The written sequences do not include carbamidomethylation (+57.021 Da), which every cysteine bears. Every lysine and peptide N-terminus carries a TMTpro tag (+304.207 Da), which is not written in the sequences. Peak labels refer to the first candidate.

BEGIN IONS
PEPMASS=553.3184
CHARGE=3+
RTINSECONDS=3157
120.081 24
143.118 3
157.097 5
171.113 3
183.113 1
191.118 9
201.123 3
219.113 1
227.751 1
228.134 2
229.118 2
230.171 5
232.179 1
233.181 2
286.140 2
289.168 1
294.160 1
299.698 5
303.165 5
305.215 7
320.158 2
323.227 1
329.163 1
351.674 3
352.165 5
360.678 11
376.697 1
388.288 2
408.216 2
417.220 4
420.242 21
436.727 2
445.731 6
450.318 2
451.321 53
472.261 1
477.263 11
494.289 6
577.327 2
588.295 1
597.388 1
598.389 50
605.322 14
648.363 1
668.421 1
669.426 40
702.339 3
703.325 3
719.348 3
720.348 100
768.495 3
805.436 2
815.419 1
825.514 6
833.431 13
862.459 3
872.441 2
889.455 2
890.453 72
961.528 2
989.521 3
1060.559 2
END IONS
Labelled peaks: y(1) +K at 451.321, y(2) +F at 598.389, y(2)²⁺ at 299.698, y(3) +A at 669.426, y(4) +V at 768.495, y(5) +G at 825.514, b(1) +N[+0.9840] at 420.242, b(2) +G at 477.263, b(3) +Q at 605.322, b(4) +D at 720.348, b(5) +L at 833.431, b(6) +G at 890.453, b(7) +V at 989.521, b(8) +A at 1060.559, b(3)-NH3 at 588.295, b(4)-H2O at 702.339, b(4)-NH3 at 703.325, b(5)-H2O at 815.419, b(6)-H2O at 872.441, a(3) at 577.327, a(5) at 805.436, a(6) at 862.459, a(7) at 961.528, LG-CO internal at 143.118, GV internal at 157.097, LG internal at 171.113, AF-CO internal at 191.118, DL-CO internal at 201.123, AF internal at 219.113, GVA internal at 228.134, DL internal at 229.118, DLG internal at 286.140, imm F at 120.081, whole tag at 305.215
Possible peptides:
1) N[+0.9840]GQDLGVAFK - 0.99
Modifications: deamidation on N1; Molecular formula: C62[13C]14H122N14[15N]4O22; Calculated mass: 1656.9332 Da; Precursor mass error: +0.1 ppm; Share of listed intensity explained: 86%; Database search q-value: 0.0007

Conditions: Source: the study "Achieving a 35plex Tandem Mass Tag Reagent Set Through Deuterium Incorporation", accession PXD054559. Organism: Homo sapiens. The sample: material: cells. The peptides come from proteins digested with trypsin. Fragmentation mode: HCD.